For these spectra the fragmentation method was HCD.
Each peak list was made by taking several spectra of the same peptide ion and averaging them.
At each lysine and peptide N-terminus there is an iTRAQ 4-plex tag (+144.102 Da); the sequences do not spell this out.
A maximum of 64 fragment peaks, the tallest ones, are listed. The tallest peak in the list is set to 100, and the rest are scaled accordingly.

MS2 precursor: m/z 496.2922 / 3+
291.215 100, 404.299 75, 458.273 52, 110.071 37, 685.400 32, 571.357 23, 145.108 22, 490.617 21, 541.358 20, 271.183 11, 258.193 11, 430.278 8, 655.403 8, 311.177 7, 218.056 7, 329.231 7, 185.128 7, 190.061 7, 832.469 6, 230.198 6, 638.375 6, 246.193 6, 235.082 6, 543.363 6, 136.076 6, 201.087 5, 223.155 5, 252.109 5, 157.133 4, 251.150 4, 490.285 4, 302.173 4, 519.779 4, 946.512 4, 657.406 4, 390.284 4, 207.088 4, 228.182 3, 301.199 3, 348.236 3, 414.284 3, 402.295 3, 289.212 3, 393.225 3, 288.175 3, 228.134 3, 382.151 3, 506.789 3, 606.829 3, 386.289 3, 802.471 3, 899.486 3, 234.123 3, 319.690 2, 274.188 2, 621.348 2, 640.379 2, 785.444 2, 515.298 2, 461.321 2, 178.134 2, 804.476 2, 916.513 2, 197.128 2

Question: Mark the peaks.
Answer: y1 = 291.215, y2 = 404.299, y3 = 541.358, y3^2+ = 271.183, y4 = 655.403, y5 = 802.471, y6 = 916.513, y7^2+ = 515.298, b1 = 258.193, b2 = 329.231, b3 = 458.273, b4 = 571.357, b5 = 685.400, b6 = 832.469, b7 = 946.512, y1-NH3 = 274.188, y2-H2O = 386.289, y4-NH3 = 638.375, y4-NH3^2+ = 319.690, y5-NH3 = 785.444, y5-NH3^2+ = 393.225, y6-NH3 = 899.486, y7-NH3^2+ = 506.789, y9-NH3^2+ = 606.829, a1 = 230.198, a3 = 430.278, a4 = 543.363, a5 = 657.406, a6 = 804.476, parent-H2O^3+ = 490.285, parent-NH3^3+ = 490.617, internal AE = 201.087, internal HL-CO = 223.155, internal LN = 228.134, internal HL = 251.150, internal NH = 252.109, Imm-H = 110.071, tag ion = 145.108

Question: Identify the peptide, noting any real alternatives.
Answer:
  LAELNFNHLK 99%

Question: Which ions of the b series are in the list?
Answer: b1, b2, b3, b4, b5, b6 and b7.

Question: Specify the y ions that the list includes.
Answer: y1, y2, y3, y4, y5, y6 and y7.